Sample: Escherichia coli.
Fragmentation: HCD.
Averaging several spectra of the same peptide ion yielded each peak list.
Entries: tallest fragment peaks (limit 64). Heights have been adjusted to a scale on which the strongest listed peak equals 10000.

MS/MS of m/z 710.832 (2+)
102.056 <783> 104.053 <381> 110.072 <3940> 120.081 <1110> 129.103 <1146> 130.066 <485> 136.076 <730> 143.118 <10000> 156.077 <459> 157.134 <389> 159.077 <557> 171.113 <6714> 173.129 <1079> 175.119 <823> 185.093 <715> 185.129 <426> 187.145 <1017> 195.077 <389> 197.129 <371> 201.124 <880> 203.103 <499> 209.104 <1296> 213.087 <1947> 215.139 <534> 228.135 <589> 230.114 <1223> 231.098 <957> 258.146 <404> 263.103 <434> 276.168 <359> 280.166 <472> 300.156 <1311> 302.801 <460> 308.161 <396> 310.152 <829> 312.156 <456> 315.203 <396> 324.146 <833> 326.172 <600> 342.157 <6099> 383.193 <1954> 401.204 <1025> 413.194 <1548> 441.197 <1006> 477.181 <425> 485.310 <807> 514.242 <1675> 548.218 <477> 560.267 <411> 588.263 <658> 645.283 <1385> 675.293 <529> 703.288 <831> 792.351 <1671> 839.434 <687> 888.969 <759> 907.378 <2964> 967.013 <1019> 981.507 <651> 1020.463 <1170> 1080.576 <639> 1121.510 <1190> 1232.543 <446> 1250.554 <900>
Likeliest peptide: AVETIDFMTAHW (confidence 0.99)
Mods: none
Bond coverage: 9 of 11
Protein: GMP synthase [glutamine-hydrolyzing] (guaA, P04079)
Peak annotations:
- 102.06: E immonium
- 104.05: M immonium
- 110.07: H immonium
- 120.08: F immonium
- 143.12: a(2)
- 171.11: b(2)
- 187.15: internal TI-28
- 197.13: internal TI-18
- 203.10: internal ET-28
- 209.10: internal AH
- 213.09: internal ET-18
- 215.14: internal TI
- 231.10: internal ET
- 263.10: internal DF
- 300.16: b(3)
- 310.15: internal TAH
- 324.15: y(2)-18
- 342.16: y(2)
- 383.19: b(4)-18
- 401.20: b(4)
- 413.19: y(3)
- 441.20: internal MTAH
- 514.24: y(4)
- 645.28: y(5)
- 792.35: y(6)
- 907.38: y(7)
- 1020.46: y(8)
- 1121.51: y(9)
- 1232.54: y(10)-18
- 1250.55: y(10)